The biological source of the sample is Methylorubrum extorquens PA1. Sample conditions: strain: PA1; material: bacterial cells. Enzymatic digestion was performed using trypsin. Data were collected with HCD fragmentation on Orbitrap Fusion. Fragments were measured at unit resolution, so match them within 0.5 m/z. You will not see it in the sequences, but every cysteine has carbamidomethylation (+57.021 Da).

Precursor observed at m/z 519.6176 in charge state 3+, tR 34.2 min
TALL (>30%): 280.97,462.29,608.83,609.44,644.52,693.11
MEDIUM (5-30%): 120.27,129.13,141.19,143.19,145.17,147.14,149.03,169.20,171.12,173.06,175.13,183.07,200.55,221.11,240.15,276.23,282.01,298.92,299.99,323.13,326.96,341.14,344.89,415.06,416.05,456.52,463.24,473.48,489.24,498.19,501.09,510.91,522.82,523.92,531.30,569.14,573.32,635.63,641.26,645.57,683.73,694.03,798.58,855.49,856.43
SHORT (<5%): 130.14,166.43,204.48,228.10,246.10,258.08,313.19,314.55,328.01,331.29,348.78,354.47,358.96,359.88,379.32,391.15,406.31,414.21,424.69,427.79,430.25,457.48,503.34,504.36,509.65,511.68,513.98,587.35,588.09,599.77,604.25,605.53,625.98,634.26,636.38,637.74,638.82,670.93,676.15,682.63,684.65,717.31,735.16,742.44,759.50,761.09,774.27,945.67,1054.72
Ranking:
#1 TAPAATVSVVEAERR (prob. 99%)
Modified residues: none
Chemical formula: C65H113N21O23
Calculated monoisotopic mass: 1555.8318 Da
Intensity explained: 48%
Bonds covered: 10 of 14
Taxon: Methylorubrum extorquens
Precursor neutral mass: 1555.831 Da
Residues the ladder does not order: T1-A2, S8-V9, V10-E11, A12-E13
Peak identities:
| m/z | ion |
|---|---|
| 145.17 | a2 |
| 173.06 | b2 |
| 175.13 | y1 |
| 280.97 | y7-H2O³⁺ |
| 331.29 | y2 |
| 462.29 | y13³⁺ |
| 473.48 | y8²⁺ |
| 522.82 | y9²⁺ |
| 531.30 | y4 |
| 573.32 | y10²⁺ |
| 608.83 | y11²⁺ |
| 644.52 | y12²⁺ |
| 693.11 | y13²⁺ |
| 759.50 | y6 |
| 798.58 | b9 |